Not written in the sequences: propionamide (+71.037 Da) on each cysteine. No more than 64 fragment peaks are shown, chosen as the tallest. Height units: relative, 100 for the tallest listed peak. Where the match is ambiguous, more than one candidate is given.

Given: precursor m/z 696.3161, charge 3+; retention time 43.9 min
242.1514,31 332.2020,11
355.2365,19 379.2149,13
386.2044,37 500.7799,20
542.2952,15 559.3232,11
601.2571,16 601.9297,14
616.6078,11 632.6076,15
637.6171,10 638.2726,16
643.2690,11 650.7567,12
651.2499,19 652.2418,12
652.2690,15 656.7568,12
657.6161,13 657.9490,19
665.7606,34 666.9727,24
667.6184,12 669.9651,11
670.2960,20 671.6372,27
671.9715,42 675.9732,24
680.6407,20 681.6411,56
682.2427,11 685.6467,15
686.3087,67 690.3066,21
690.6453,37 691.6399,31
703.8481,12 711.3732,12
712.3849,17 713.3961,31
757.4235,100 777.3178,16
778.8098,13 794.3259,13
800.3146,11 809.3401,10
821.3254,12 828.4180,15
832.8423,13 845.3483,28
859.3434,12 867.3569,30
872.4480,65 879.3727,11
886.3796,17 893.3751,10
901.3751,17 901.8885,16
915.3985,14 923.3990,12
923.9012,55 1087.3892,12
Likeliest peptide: LQIASDENYKDPTNLQGK + an iron(III) ion in place of three protons (+52.911 Da) (site open), weak
Annotation: 559.3232: y5, 757.4235: y7, 379.2149: y7^2, 872.4480: y8, 500.7799: y9^2, 703.8481: y12^2, 923.3990: y16^2, 242.1514: b2, 355.2365: b3, 1087.3892: b9, 665.7606: b11^2, 542.2952: y5-NH3, 778.8098: y13-H2O^2, 656.7568: b11-H2O^2, 690.3066: precursor-H2O^3, 690.6453: precursor-NH3^3

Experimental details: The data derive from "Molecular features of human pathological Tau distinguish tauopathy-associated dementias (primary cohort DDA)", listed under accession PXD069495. The sample derives from Homo sapiens. Experimental condition: material: cerebral cortex; clinical group: Alzheimer disease; extract: sarkosyl-insoluble fraction. Proteins were digested with trypsin. Spectra were acquired on timsTOF Pro.